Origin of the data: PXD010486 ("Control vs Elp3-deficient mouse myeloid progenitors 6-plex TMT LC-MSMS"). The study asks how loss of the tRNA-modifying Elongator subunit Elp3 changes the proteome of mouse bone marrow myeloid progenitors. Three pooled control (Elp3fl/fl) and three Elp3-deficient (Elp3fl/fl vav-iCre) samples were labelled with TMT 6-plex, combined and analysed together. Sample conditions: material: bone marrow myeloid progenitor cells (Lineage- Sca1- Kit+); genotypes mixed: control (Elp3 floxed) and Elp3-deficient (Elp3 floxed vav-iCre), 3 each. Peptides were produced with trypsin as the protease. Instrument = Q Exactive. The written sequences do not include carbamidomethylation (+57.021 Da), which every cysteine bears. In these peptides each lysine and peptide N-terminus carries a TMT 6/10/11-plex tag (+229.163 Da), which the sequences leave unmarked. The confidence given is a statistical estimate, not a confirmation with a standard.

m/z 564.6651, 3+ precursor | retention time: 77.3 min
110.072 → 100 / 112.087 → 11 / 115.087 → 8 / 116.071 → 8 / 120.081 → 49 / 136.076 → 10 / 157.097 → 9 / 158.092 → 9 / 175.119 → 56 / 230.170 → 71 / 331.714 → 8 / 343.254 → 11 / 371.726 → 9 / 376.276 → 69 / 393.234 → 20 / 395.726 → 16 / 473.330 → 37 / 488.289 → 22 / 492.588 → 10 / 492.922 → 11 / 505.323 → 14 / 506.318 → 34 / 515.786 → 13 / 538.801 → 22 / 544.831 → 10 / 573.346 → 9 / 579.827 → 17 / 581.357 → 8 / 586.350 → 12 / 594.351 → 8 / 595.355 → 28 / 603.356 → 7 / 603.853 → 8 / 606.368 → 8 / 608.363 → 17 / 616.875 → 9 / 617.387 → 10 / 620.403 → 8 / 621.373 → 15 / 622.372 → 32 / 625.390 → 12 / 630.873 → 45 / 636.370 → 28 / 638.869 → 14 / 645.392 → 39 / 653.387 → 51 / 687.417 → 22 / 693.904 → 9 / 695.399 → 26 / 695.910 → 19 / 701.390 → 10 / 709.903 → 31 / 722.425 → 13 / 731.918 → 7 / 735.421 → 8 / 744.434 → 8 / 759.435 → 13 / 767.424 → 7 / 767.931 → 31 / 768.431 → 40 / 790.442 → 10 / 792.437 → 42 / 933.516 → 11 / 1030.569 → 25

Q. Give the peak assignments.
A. {"y1": 175.119, "y5": 621.373, "y6": 722.425, "y8": 933.516, "y9": 1030.569, "y9^2": 515.786, "b1": 393.234, "b2": 506.318, "b3^2": 331.714, "b8^2": 579.827, "b9^2": 636.370, "b10^2": 709.903, "b11^2": 759.435, "y1-NH3": 158.092, "y5-H2O": 603.356, "b3-NH3": 645.392, "b4-NH3^2": 371.726, "b10-NH3^2": 701.390, "R-NH3 immonium": 112.087, "F immonium": 120.081, "Y immonium": 136.076, "tag ion": 230.170}

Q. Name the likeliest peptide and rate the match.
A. YLRPPNTSLFVR - 0.99

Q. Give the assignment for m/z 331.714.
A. m/z: 331.714 | Ion: b3^2 | Description: the first 3 residues (YLR), charge 2+

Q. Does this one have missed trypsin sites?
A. It has none.

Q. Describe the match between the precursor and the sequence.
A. Calc. m/z 564.6647, error +0.8 ppm.